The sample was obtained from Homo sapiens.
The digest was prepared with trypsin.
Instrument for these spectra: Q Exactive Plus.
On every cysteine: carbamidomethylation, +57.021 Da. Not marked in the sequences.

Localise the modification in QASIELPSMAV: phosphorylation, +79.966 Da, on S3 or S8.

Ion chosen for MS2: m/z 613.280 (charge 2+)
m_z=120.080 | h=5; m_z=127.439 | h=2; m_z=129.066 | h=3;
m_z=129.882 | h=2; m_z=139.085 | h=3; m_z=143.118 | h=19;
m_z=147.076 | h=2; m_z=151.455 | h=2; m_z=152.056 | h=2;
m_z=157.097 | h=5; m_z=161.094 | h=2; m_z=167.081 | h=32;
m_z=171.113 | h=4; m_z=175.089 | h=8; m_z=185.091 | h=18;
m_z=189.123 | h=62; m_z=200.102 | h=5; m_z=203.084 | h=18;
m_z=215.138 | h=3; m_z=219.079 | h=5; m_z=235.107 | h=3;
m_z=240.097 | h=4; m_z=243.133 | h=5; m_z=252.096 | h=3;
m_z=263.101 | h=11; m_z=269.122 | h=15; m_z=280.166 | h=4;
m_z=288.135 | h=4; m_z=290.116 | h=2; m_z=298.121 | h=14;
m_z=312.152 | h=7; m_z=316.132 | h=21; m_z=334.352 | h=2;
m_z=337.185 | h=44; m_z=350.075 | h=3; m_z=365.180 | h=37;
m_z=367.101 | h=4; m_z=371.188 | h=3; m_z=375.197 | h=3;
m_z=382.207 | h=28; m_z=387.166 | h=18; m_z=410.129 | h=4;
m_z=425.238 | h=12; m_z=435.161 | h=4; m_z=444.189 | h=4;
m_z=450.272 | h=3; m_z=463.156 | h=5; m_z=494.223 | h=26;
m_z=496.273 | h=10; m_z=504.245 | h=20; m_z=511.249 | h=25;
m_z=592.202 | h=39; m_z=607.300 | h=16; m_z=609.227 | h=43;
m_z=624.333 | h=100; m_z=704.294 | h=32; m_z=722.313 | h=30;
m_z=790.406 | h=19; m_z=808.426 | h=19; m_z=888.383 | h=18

A modification at S3 accounts for y5 at 504.245, b5 at 609.227 and b6 at 722.313, whereas one at S8 does not. Site: S3. Peptide: QAS[+79.9663]IELPSMAV.

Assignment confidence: confident, 99%
Peaks accounted for:
157.097	int. PS-CO
167.081	int. PS-H2O
171.113	y2-H2O
175.089	int. MA-CO
185.091	int. PS
189.123	y2
200.102	b2
203.084	int. MA
215.138	int. IE-CO
219.079	int. SM
243.133	int. IE
269.122	b3-H3PO4
290.116	int. SMA
298.121	int. PSM-H2O
316.132	int. PSM
350.075	b3-NH3
367.101	b3
382.207	b4-H3PO4
387.166	int. PSMA
410.129	int. S[+79.9663]IE
463.156	b4-NH3
504.245	y5
511.249	b5-H3PO4
592.202	b5-NH3
609.227	b5
624.333	b6-H3PO4
704.294	b6-H2O
722.313	b6
808.426	b8-H3PO4
888.383	b8-H2O